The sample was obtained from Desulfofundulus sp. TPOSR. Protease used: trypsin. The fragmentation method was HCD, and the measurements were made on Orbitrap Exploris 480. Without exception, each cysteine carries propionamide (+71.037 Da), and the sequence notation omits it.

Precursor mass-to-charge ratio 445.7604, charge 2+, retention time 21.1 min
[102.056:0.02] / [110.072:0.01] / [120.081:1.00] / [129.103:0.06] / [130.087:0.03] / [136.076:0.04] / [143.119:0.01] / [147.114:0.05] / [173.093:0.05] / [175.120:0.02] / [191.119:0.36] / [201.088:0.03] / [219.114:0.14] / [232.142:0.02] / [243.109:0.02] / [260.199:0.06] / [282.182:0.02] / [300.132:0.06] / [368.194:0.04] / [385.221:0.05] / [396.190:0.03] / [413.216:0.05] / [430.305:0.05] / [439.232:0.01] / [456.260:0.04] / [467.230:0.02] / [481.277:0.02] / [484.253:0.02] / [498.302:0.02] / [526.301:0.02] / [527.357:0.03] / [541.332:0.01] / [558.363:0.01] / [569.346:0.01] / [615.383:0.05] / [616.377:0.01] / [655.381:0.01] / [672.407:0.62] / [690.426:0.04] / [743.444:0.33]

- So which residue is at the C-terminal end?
  Lysine, written K.

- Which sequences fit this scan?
  FAGGQGILK
ID confidence: 99%

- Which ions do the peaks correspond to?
  147.114 -> y1 +K, 260.199 -> y2 +L, 430.305 -> y4 +GI, 558.363 -> y5 +Q, 615.383 -> y6 +G, 672.407 -> y7 +G, 743.444 -> y8 +A, 219.114 -> b2 +FA, 129.103 -> y1-H2O, 130.087 -> y1-NH3, 541.332 -> y5-NH3, 655.381 -> y7-NH3, 191.119 -> a2, 243.109 -> GGQ internal, 300.132 -> GGQG internal, 120.081 -> F immonium

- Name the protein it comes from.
  Aminotransferase class V-fold PLP-dependent enzyme (GFC01_12315, A0A6N7ISA4, Desulfofundulus thermobenzoicus), residues 323 to 331 (shared; other genes: 1).

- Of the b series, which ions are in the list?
  b2.

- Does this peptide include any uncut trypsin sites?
  No.

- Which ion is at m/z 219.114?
  The m/z 219.114 peak is b2, meaning the first 2 residues (FA), charge 1+.